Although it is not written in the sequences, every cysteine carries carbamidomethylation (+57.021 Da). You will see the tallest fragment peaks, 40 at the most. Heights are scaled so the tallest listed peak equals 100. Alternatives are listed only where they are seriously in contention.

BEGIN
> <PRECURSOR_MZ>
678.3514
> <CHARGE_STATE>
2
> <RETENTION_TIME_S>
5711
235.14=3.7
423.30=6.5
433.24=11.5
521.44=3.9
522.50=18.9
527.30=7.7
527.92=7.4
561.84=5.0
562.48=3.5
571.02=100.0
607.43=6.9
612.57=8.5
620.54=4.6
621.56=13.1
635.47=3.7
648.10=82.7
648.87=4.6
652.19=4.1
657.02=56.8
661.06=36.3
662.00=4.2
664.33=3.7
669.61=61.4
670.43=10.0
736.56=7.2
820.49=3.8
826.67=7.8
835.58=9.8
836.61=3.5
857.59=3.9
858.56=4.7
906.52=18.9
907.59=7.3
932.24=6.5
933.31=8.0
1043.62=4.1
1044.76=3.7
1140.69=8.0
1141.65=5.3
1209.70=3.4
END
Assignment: (+43.01)-ATPHAVEALFEK [80%]; else none of these [20%]
Observed mass: 1354.688 Da
Identified fragments:
m/z 423.30: y3
m/z 433.24: b4-NH3
m/z 521.44: b5
m/z 522.50: y9++
m/z 561.84: y10-H2O++
m/z 571.02: y10++
m/z 607.43: y5
m/z 612.57: y11-H2O++
m/z 620.54: b6
m/z 621.56: y11++
m/z 669.61: prec-H2O++
m/z 736.56: y6
m/z 820.49: b8
m/z 835.58: y7
m/z 836.61: y7 isotope
m/z 906.52: y8
m/z 907.59: y8 isotope
m/z 1043.62: y9
m/z 1140.69: y10
m/z 1141.65: y10 isotope
m/z 1209.70: b11

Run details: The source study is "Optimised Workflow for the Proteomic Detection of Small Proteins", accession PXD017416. Sampled organism(s): Bacillus subtilis subsp. subtilis str. 168. Protease for the digest: trypsin. The peptide ions were fragmented by CID. The fragment scans are low resolution (about ±0.5 m/z).